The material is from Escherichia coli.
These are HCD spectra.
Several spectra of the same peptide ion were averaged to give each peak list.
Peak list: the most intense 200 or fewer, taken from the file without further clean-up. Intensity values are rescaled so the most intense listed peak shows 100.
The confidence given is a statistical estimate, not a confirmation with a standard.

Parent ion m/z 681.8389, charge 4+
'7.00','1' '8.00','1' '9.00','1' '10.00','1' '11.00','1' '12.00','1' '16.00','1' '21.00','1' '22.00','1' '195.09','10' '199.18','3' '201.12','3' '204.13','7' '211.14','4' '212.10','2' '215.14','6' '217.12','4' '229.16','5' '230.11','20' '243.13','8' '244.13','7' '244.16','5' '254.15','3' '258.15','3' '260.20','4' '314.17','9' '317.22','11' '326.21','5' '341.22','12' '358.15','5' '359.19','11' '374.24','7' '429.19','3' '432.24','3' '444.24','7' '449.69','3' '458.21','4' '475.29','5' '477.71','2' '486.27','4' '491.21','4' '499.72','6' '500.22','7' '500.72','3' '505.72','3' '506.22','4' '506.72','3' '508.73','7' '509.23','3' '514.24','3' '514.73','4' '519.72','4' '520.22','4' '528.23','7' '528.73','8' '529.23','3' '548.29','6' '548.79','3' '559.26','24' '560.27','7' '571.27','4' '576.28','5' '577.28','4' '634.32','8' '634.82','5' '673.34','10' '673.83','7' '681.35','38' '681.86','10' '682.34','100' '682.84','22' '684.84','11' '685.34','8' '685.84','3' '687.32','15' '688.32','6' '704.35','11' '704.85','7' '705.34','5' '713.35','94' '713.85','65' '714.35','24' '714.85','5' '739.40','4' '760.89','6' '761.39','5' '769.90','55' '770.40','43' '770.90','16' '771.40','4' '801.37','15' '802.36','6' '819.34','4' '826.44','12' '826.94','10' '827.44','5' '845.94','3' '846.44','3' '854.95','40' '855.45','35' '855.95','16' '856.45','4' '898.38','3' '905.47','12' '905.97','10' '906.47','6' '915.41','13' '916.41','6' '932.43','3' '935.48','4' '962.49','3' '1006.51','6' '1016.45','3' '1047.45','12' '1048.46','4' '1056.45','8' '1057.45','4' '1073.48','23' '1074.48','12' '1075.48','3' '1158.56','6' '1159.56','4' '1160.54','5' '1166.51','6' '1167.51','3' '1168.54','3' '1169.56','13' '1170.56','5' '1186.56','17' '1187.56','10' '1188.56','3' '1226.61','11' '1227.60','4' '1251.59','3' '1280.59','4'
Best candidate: RTWDQNNTGLIGTGDRAETYTGGLK (99%)
Mods: none
Elemental formula: C115H182N36O41
Calculated monoisotopic mass: 2723.3263 Da
Explained intensity: 65%
Residues the ladder does not order: R1-T2, G14-D15, R16-E18, T19-Y20, L24-K25
Labelled peaks: 260.20 is y2, 317.22 is y3, 374.24 is y4, 475.29 is y5, 739.40 is y7, 548.29 is y10^2+, 634.32 is y12^2+, 684.84 is y13^2+, 713.35 is y14^2+, 769.90 is y15^2+, 826.44 is y16^2+, 854.95 is y17^2+, 905.47 is y18^2+, 962.49 is y19^2+, 258.15 is b2, 444.24 is b3, 559.26 is b4, 687.32 is b5, 801.37 is b6, 915.41 is b7, 458.21 is b7^2+, 1016.45 is b8, 508.73 is b8^2+, 1073.48 is b9, 1186.56 is b10, 704.35 is y14-H2O^2+, 760.89 is y15-H2O^2+, 845.94 is y17-H2O^2+, 898.38 is b7-NH3, 449.69 is b7-NH3^2+, 499.72 is b8-H2O^2+, 500.22 is b8-NH3^2+, 1056.45 is b9-NH3, 528.23 is b9-H2O^2+, 528.73 is b9-NH3^2+, 1158.56 is a10, 341.22 is internal-GLIG, 500.72 is b8-NH3^2+ M+1, 509.23 is b8^2+ M+1, 529.23 is b9-NH3^2+ M+1, 548.79 is y10^2+ M+1, 560.27 is b4 M+1, 634.82 is y12^2+ M+1, 685.34 is y13^2+ M+1, 685.84 is y13^2+ M+2, 688.32 is b5 M+1, 704.85 is y14-H2O^2+ M+1, 705.34 is y14-H2O^2+ M+2, 713.85 is y14^2+ M+1, 714.35 is y14^2+ M+2, 714.85 is y14^2+ M+3, 761.39 is y15-H2O^2+ M+1, 770.40 is y15^2+ M+1, 770.90 is y15^2+ M+2, 771.40 is y15^2+ M+3, 802.36 is b6 M+1, 826.94 is y16^2+ M+1, 827.44 is y16^2+ M+2, 846.44 is y17-H2O^2+ M+1, 855.45 is y17^2+ M+1, 855.95 is y17^2+ M+2, 856.45 is y17^2+ M+3, 905.97 is y18^2+ M+1, 906.47 is y18^2+ M+2, 916.41 is b7 M+1, 1057.45 is b9-NH3 M+1, 1074.48 is b9 M+1, 1075.48 is b9 M+2, 1159.56 is a10 M+1, 1187.56 is b10 M+1, 1188.56 is b10 M+2